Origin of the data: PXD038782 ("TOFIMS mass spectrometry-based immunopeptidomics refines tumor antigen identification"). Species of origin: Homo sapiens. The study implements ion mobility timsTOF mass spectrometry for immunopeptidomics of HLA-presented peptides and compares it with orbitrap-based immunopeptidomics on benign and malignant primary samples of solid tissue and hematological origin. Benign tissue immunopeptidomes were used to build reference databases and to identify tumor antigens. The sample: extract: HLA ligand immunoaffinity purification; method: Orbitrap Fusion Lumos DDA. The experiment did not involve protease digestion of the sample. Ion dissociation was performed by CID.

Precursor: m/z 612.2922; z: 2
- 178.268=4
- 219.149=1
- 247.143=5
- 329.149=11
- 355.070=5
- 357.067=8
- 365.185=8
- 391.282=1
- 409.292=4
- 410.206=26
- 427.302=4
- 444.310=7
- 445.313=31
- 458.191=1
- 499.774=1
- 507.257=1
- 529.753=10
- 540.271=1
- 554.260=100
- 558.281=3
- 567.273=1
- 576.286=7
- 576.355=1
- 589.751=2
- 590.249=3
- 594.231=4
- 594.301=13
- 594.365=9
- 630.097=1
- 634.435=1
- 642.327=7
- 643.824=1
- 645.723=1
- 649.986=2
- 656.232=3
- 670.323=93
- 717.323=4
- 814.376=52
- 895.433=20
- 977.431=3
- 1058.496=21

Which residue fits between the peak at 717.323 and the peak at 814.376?
gap=97.053; residue=proline (P); residue mass=97.053

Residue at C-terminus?
That is phenylalanine (F).

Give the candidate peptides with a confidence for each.
VFYPYPQYF
How sure: near certain

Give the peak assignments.
219.149 a2; 247.143 b2; 329.149 y2; 410.206 b3; 507.257 b4; 554.260 y4; 642.327 a5; 670.323 b5; 717.323 y5; 814.376 y6; 895.433 b7; 977.431 y7; 1058.496 b8

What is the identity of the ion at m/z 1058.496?
The m/z 1058.496 peak is b8, meaning the first 8 residues (VFYPYPQY), charge 1+.

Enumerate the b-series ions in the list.
b2, b3, b4, b5, b7 and b8.

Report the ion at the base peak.
Assignment for m/z 554.260: y4, i.e. the last 4 residues (PQYF), charge 1+.